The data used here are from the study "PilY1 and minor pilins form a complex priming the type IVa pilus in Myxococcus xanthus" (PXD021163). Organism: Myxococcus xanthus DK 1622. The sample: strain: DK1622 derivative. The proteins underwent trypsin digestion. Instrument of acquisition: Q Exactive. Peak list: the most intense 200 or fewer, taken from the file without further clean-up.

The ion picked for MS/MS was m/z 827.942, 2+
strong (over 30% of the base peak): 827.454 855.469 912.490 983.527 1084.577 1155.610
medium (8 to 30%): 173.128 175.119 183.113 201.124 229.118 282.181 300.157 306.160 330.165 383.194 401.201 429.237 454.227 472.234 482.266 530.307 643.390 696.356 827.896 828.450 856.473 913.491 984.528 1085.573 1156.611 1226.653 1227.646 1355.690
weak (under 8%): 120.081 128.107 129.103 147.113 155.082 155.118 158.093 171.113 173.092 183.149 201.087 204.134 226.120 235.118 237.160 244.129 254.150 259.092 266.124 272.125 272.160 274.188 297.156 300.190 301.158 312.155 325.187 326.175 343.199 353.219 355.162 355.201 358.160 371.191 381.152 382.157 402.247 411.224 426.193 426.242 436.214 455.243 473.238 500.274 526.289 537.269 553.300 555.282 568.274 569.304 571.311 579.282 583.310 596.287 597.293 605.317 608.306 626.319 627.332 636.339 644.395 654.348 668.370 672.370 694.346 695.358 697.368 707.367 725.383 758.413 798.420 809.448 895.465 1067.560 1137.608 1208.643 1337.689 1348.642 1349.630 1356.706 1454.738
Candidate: VTVEAATAGPDIQQVR, probability 99%
PTMs: none | Molecular formula: C70H119N21O25 | Calculated mass: 1653.8686 Da | Explained intensity: 73% | Measured neutral mass: 1653.869 Da
Interpreted peaks:
* 155.082 = GP internal
* 158.093 = y1-NH3+
* 173.092 = AT internal
* 173.128 = a2+
* 175.119 = y1+
* 183.113 = b2-H2O+
* 201.087 = EA internal
* 201.124 = b2+
* 226.120 = AGP internal
* 229.118 = VE internal
* 244.129 = AAT internal
* 272.125 = EAA internal
* 274.188 = y2+
* 282.181 = b3-H2O+
* 300.157 = VEA internal
* 300.190 = b3+
* 301.158 = VEA internal isotope
* 312.155 = TVE-H2O internal
* 330.165 = TVE internal
* 371.191 = VEAA internal
* 383.194 = GPDI internal
* 401.201 = TVEA internal
* 402.247 = y3+
* 411.224 = b4-H2O+
* 429.237 = b4+
* 454.227 = PDIQ internal
* 482.266 = b5-H2O+
* 500.274 = b5+
* 530.307 = y4+
* 553.300 = b6-H2O+
* 569.304 = y11-H2O++
* 571.311 = b6+
* 605.317 = y12-NH3++
* 643.390 = y5+
* 644.395 = y5+ isotope
* 654.348 = b7-H2O+
* 725.383 = b8-H2O+
* 758.413 = y6+
* 855.469 = y7+
* 856.473 = y7+ isotope
* 895.465 = y8-NH3+
* 912.490 = y8+
* 913.491 = y8+ isotope
* 983.527 = y9+
* 984.528 = y9+ isotope
* 1067.560 = y10-NH3+
* 1084.577 = y10+
* 1085.573 = y10+ isotope
* 1137.608 = y11-H2O+
* 1155.610 = y11+
* 1156.611 = y11+ isotope
* 1208.643 = y12-H2O+
* 1226.653 = y12+
* 1227.646 = y12+ isotope
* 1337.689 = y13-H2O+
* 1355.690 = y13+